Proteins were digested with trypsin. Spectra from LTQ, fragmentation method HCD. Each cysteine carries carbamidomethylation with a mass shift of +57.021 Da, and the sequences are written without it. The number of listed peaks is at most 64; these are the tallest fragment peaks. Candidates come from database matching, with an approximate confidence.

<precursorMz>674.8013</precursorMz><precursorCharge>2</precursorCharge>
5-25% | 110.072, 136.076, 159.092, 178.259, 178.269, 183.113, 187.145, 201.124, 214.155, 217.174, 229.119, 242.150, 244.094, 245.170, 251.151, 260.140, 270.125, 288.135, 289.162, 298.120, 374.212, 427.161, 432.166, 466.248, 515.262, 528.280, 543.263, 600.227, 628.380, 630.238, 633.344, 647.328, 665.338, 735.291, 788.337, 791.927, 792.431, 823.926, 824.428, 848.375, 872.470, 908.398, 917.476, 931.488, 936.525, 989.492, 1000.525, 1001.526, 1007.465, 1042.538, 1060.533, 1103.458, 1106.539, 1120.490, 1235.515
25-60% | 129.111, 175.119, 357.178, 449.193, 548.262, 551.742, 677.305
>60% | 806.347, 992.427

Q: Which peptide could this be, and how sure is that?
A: LDQWEEVCNR (near certain)

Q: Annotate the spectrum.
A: y1 (175.119), y2 (289.162), y3 (449.193), y4 (548.262), y5 (677.305), y6 (806.347), y7 (992.427), y8 (1120.490), y9 (1235.515), b2 (229.119), b3 (357.178), y3-NH3 (432.166), y6-H2O (788.337), y8-NH3 (1103.458), y8-H2O++ (551.742), a2 (201.124), internal-DQ (244.094), W immonium (159.092)

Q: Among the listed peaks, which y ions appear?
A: y1, y2, y3, y4, y5, y6, y7, y8 and y9.

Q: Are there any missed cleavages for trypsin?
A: Missed sites: 0.